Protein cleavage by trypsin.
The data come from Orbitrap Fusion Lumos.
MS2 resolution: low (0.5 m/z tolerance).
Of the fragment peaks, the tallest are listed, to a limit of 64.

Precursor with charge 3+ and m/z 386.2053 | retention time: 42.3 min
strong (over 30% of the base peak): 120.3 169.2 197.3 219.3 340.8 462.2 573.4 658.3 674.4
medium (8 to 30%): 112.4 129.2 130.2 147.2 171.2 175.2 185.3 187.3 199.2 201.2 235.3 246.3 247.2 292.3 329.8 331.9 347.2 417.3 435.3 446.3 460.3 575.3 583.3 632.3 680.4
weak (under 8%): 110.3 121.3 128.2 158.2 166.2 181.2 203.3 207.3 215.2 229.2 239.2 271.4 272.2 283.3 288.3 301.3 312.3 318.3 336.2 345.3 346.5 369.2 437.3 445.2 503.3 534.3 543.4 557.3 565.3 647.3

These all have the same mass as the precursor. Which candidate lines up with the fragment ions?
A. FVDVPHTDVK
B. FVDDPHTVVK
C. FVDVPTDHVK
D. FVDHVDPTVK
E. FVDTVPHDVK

FVDDPHTVVK (B). In terms of matched b and y ions, the counts are 5 for A, 9 for B, 3 for C, 6 for D and 5 for E.

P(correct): 0.99
Identified fragments: {"y1+": 147.2, "y2+": 246.3, "y3+": 345.3, "y4+": 446.3, "y5+": 583.3, "y5++": 292.3, "y6+": 680.4, "y6++": 340.8, "b6-H2O++": 347.2, "a2+": 219.3, "immonium F": 120.3}